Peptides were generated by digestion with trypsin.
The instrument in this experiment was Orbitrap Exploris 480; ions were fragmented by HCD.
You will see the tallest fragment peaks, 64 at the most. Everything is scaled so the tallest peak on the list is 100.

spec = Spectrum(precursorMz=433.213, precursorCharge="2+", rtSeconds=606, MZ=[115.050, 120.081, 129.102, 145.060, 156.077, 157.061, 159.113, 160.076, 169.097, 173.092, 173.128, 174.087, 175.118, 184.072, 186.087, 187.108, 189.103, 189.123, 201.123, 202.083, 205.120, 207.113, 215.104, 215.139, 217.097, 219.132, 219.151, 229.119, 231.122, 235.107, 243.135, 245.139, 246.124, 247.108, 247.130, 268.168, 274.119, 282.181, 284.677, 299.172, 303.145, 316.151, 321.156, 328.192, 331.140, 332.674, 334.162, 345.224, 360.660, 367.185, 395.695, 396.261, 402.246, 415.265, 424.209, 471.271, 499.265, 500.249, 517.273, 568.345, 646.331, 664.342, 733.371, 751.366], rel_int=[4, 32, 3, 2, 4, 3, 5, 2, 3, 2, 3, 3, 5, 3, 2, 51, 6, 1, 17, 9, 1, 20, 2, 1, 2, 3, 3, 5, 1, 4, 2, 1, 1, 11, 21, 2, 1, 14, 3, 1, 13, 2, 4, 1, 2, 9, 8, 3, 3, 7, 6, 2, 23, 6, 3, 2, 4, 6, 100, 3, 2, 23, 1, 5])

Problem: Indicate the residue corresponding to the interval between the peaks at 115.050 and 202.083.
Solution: The spacing of 87.033 matches serine (S), whose residue mass is 87.032.

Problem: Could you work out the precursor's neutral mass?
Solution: Result 864.411 Da; calc: (m/z − 1.00728) × 2.

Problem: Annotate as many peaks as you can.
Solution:
y1 +R 175.118
y3 +GI 345.224
y4 +G 402.246
y5 +D 517.273
y6 +F 664.342
y6^2 332.674
y7 +S 751.366
b2 +GG 115.050
b3 +S 202.083
y5-H2O 499.265
y5-NH3 500.249
y6-H2O 646.331
y7-H2O^2 367.185
y8-H2O^2 395.695
b3-H2O 184.072
b4-H2O 331.140
a3 174.087
precursor-H2O^2 424.209
int(GS) 145.060
int(SF-CO) 207.113
int(SF-H2O) 217.097
int(SF) 235.107
imm(F) 120.081

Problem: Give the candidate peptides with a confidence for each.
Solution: GGSFDGGIR [almost certain, 99%]